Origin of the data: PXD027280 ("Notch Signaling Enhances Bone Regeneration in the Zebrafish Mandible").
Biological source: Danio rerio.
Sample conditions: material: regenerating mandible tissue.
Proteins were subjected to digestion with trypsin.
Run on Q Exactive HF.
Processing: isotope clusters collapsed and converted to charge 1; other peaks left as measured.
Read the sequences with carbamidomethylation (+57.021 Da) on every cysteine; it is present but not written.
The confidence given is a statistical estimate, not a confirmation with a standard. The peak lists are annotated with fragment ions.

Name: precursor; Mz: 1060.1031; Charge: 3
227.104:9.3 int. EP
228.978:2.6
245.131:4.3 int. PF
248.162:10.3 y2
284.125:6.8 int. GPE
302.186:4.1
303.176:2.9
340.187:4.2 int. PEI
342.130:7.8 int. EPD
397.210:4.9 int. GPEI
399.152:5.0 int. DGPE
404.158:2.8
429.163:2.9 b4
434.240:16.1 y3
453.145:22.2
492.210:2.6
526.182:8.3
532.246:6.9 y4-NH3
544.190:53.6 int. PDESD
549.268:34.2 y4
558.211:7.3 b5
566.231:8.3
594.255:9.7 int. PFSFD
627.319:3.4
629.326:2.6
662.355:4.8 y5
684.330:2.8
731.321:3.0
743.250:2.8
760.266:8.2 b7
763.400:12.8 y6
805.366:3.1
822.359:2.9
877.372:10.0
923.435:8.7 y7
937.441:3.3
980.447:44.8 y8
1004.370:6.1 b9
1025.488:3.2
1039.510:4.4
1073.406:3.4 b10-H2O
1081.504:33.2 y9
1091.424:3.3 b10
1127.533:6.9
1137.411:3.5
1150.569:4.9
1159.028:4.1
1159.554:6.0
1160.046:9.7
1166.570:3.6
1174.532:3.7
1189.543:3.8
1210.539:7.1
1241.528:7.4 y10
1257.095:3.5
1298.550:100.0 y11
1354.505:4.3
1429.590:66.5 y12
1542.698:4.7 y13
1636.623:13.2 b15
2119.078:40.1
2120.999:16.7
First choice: SEPDESDPFSFDGPEIMGCTGCTIDWTK
Match probability: 99%
PTMs: only the fixed ones | Chemical formula: C135H196N32O51S3 | Calculated monoisotopic mass: 3177.2889 Da | Bond coverage: 17 of 27 | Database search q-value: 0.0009 | Protein: Nucleosome assembly protein 1-like 1 isoform X1 (nap1l1, A0A8M2BJ06) | Organism: Danio rerio | Residues the ladder does not order: S1-D4, S6-D7, P8-F9, F11-E15, T27-K28